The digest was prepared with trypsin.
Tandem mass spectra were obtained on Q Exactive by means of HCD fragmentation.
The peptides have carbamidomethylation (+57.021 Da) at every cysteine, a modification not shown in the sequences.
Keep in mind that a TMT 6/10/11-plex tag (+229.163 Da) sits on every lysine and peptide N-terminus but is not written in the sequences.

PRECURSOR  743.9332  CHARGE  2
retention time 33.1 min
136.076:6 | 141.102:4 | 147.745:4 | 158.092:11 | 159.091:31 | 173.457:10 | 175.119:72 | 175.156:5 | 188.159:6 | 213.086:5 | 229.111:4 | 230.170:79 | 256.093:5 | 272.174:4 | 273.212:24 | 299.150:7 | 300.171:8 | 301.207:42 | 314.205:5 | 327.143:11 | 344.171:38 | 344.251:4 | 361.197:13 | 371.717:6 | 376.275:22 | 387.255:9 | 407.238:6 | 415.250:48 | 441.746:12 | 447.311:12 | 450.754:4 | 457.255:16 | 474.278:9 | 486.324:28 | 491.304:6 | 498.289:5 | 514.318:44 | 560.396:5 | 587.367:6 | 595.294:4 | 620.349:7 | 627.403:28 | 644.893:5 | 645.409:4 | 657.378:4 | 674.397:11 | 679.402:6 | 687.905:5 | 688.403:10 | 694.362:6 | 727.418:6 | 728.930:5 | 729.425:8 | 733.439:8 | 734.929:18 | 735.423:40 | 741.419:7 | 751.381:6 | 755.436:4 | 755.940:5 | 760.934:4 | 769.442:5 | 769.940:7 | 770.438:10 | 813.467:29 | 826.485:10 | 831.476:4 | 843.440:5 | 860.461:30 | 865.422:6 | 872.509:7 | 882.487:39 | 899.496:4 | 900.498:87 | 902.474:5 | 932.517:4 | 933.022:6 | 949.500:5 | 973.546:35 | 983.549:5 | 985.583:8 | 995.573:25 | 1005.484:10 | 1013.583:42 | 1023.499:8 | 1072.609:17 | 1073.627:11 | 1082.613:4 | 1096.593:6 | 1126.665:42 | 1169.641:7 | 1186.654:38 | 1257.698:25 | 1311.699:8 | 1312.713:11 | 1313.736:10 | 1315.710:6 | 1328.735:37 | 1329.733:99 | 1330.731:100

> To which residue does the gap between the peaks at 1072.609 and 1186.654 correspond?
Subtraction gives 114.045, which matches the residue mass of asparagine (N) (114.043).

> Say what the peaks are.
y1 (175.119), y2 (361.197), y3 (474.278), y4 (587.367), y5 (674.397), y7 (860.461), y8 (973.546), y9 (1072.609), y10 (1186.654), b1 (301.207), b2 (415.250), b3 (514.318), b4 (627.403), b6 (813.467), b7 (900.498), b8 (1013.583), b9 (1126.665), y1-NH3 (158.092), y2-NH3 (344.171), y3-NH3 (457.255), y6-H2O (727.418), y7-NH3 (843.440), b7-H2O (882.487), b8-H2O (995.573), a1 (273.212), a2 (387.255), a3 (486.324), a8 (985.583), p-H2O^2 (734.929), p-NH3^2 (735.423), internal LW-CO (272.174), internal LW (300.171), internal SIL (314.205), imm. W (159.091), tag ion (230.170)

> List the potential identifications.
ANVLDASILWR
Assignment confidence: secure

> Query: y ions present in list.
y1, y2, y3, y4, y5, y7, y8, y9 and y10.

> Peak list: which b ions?
b1, b2, b3, b4, b6, b7, b8 and b9.

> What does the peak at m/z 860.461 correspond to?
For m/z 860.461, the assignment is y7: the last 7 residues (DASILWR), charge 1+.